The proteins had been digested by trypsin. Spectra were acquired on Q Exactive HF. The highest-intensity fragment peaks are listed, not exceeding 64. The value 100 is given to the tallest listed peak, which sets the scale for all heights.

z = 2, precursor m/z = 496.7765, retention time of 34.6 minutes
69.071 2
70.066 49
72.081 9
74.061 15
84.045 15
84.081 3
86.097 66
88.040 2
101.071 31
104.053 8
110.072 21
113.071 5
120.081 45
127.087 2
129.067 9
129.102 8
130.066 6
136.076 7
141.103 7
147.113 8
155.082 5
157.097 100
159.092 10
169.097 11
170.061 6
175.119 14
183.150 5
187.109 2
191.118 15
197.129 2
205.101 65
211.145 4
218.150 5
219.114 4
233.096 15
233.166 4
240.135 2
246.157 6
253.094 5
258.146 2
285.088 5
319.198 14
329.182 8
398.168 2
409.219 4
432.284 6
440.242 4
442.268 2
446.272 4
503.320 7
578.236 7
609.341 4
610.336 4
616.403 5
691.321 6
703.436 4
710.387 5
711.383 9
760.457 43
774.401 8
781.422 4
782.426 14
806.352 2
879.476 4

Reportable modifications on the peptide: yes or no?
No, there is none to report.

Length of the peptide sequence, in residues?
10 amino acid residues.

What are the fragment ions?
147.113,y1
218.150,y2
319.198,y3
432.284,y4
503.320,y5
616.403,y6
703.436,y7
760.457,y8
233.096,b2
129.102,y1-18
74.061,a1
205.101,a2
240.135,internal GSL-18
258.146,internal GSL
329.182,internal GSLA
84.081,imm K-17
86.097,imm L/I
104.053,imm M

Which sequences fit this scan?
TMGSLALTAK (firm)
Probably co-isolated: LPATYGLTR, charge 2, m/z 496.28; its peaks: y1 175.119, b2 211.145, y4 446.272, y5 609.341, y6 710.387, y7 781.422